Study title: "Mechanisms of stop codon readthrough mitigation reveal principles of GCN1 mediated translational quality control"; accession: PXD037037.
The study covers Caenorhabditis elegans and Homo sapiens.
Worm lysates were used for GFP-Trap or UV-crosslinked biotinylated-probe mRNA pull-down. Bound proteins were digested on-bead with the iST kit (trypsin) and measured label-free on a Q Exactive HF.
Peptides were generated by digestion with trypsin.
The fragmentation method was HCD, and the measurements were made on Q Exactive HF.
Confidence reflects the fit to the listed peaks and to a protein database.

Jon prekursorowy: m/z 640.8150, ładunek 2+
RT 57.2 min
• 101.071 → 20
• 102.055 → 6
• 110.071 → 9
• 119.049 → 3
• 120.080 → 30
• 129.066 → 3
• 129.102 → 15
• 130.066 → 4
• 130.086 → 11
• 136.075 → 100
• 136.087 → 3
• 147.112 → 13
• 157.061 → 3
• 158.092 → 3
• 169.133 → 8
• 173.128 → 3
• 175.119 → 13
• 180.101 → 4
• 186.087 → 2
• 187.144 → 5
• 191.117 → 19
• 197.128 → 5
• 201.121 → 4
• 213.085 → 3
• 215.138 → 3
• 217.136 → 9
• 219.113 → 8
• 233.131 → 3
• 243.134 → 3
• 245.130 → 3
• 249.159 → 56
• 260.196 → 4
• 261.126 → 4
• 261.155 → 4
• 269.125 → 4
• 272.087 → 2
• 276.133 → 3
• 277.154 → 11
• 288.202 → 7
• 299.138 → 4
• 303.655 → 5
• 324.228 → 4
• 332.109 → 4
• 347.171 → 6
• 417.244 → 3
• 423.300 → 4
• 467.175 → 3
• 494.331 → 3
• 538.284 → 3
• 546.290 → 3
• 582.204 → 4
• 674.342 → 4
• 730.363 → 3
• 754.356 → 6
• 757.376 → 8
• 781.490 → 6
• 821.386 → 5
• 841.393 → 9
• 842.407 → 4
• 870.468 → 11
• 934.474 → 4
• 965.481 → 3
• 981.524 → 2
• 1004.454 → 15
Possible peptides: {"AFQIM[+15.9949]QEELR": 0.99}
Mods: oxidation on M5
Molecular formula: C55H89N15O18S
Mass error: -5.9 ppm
Backbone bonds with an ion: 8 of 9
Neutral mass: 1279.615 Da
Order not fixed by the main ion series: A1-F2
Ion assignments: y1 = 175.119, y2 = 288.202, y3 = 417.244, y4 = 546.290, y5 = 674.342, y6 = 821.386, y7 = 934.474, b2 = 219.113, b3 = 347.171, y1-NH3 = 158.092, y7-CH4SO = 870.468, a2 = 191.117, Q immonium = 101.071, E immonium = 102.055, F immonium = 120.080